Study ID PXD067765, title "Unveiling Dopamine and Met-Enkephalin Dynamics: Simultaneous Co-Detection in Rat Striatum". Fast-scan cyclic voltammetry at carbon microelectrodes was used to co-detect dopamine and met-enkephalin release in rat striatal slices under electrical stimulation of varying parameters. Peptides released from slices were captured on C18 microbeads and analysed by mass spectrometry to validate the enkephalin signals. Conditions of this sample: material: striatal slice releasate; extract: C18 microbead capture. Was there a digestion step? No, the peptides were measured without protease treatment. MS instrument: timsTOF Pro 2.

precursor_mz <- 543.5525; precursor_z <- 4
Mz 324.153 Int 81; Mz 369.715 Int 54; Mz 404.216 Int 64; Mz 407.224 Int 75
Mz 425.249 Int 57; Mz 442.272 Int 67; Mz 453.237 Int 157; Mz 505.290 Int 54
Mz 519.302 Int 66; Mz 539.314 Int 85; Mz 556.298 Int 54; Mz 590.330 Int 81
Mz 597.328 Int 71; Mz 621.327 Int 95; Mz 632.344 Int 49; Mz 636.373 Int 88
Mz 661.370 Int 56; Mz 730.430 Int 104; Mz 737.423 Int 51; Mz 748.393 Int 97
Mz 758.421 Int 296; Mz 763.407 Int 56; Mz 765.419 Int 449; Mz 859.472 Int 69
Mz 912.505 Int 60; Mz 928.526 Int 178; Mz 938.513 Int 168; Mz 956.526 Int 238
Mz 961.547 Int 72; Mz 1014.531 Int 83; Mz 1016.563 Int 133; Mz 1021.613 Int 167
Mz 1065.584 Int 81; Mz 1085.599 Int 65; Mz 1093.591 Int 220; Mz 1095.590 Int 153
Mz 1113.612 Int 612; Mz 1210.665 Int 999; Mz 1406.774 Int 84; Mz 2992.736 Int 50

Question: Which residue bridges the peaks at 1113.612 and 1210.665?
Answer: Gap 97.053: proline (P), residue mass 97.053.

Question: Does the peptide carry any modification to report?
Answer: None to report.

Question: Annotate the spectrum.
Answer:
int. PPE 324.153
y12³⁺ 404.216
b4-NH3 425.249
b4 442.272
y4 453.237
int. PPPRA 519.302
b5 539.314
int. PPPRAA 590.330
y12-NH3²⁺ 597.328
y6 621.327
b6 636.373
a7 737.423
b7-NH3 748.393
y8 763.407
b7 765.419
b9 961.547
y10 1016.563
y11-H2O 1095.590
y11 1113.612
y12 1210.665
y14 1406.774

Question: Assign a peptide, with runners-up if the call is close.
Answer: KKNAPPEPVPPPRAAPAPTHV
Chance of being right: 0.99

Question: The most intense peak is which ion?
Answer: The signal at m/z 1210.665 corresponds to y12, namely the last 12 residues (PPPRAAPAPTHV), charge 1+.

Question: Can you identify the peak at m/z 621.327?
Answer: The signal at m/z 621.327 corresponds to y6, namely the last 6 residues (PAPTHV), charge 1+.